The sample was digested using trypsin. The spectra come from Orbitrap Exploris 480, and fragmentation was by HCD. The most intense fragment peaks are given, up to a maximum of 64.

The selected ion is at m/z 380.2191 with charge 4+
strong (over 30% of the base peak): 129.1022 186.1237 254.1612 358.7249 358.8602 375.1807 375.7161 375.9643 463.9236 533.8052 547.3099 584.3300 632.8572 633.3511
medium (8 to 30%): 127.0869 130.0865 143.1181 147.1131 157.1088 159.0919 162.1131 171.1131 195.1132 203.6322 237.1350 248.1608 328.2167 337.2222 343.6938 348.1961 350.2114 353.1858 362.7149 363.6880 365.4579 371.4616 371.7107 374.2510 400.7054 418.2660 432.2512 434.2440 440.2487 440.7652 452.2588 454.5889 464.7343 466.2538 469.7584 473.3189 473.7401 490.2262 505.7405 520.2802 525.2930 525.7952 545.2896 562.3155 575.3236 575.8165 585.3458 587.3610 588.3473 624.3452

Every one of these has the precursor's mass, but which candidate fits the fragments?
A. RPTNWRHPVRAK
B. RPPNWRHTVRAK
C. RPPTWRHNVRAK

Answer C: RPPTWRHNVRAK.

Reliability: secure, 99%
Identified fragments: 254.1612: b2; 533.8052: y8++; 129.1022: y1-H2O; 584.3300: y9++; 632.8572: y10++; 375.7161: precursor-H2O++++; 375.9643: precursor-NH3++++; 147.1131: y1; 159.0919: immonium W; 575.8165: y9-NH3++; 130.0865: y1-NH3; 362.7149: y6++; 624.3452: y10-NH3++; 525.7952: y8-NH3++ isotope; 525.2930: y8-NH3++; 575.3236: y9-H2O++; 432.2512: y7-NH3++; 237.1350: b2-NH3; 374.2510: y3; 454.5889: y11+++; 195.1132: PP internal; 440.7652: y7++; 434.2440: b10+++; 473.3189: y4; 452.2588: b4; 587.3610: y5; 466.2538: b7++